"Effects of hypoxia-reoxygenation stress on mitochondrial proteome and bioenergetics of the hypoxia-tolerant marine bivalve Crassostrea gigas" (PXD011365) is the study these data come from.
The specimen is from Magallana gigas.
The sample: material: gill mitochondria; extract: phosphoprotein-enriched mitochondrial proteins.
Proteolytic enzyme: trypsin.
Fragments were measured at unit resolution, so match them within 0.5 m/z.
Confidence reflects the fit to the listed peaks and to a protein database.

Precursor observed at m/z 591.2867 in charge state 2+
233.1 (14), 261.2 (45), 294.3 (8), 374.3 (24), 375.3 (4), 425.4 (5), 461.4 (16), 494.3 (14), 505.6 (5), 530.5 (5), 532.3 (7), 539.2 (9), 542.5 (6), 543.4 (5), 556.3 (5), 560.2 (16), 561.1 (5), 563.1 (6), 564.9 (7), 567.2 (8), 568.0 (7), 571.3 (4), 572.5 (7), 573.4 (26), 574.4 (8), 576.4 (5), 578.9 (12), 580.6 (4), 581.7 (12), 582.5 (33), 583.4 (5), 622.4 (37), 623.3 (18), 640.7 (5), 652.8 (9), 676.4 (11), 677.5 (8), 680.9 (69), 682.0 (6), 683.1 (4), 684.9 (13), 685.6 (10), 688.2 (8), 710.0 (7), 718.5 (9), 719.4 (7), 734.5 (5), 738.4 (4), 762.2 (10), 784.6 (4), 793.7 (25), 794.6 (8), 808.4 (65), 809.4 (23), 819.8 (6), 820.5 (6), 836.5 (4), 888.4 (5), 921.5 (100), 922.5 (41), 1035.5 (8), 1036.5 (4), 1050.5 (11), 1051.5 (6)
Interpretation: MELWQEAFK (0.99)
PTMs: none
Error: +0.1 ppm
Intensity explained: 57%
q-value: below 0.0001
Labelled peaks: {"a2": 233.1, "b2": 261.2, "y2": 294.3, "b3": 374.3, "b3 iso1": 375.3, "y7^2": 461.4, "y4": 494.3, "b4": 560.2, "b4 iso1": 561.1, "parent-18^2": 582.5, "y5": 622.4, "y5 iso1": 623.3, "b5": 688.2, "y6": 808.4, "y6 iso1": 809.4, "b7": 888.4, "y7": 921.5, "y7 iso1": 922.5, "b8": 1035.5, "b8 iso1": 1036.5, "y8": 1050.5, "y8 iso1": 1051.5}